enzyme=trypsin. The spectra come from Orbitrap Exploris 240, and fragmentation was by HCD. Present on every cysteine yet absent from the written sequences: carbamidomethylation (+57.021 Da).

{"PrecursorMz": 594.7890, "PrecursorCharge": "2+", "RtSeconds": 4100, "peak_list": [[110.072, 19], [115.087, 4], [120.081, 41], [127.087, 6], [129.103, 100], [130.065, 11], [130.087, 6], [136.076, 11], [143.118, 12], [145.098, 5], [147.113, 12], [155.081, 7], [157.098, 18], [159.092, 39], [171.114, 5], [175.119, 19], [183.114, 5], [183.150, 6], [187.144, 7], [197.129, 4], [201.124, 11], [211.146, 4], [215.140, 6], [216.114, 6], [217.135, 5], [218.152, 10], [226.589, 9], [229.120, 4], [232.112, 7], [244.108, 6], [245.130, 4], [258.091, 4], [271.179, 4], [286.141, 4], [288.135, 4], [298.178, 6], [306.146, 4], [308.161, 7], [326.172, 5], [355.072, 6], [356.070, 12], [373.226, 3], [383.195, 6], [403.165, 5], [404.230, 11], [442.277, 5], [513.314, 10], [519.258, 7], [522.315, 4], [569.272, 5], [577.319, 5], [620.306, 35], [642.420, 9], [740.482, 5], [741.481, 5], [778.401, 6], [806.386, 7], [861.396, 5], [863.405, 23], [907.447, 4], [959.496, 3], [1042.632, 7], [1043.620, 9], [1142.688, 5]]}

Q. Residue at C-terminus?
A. The residue is lysine (K).

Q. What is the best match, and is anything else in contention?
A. (pyro)-QTIGWTDWAK - confident, 99%

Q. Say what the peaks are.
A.
* 147.113 = y1 +K
* 218.152 = y2 +A
* 404.230 = y3 +W
* 519.258 = y4 +D
* 620.306 = y5 +T
* 806.386 = y6 +W
* 863.405 = y7 +G
* 326.172 = b3 +(pyro)-QTI
* 383.195 = b4 +G
* 569.272 = b5 +W
* 129.103 = y1-18
* 130.087 = y1-17
* 201.124 = y2-17
* 308.161 = b3-18
* 298.178 = a3
* 403.165 = int(WTD)
* 159.092 = W immonium

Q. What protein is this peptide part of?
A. Dicarboxylate transporter 1, chloroplastic (DIT1, Q9LXV3), residues 295 to 304.

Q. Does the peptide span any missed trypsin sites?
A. Missed sites: 0.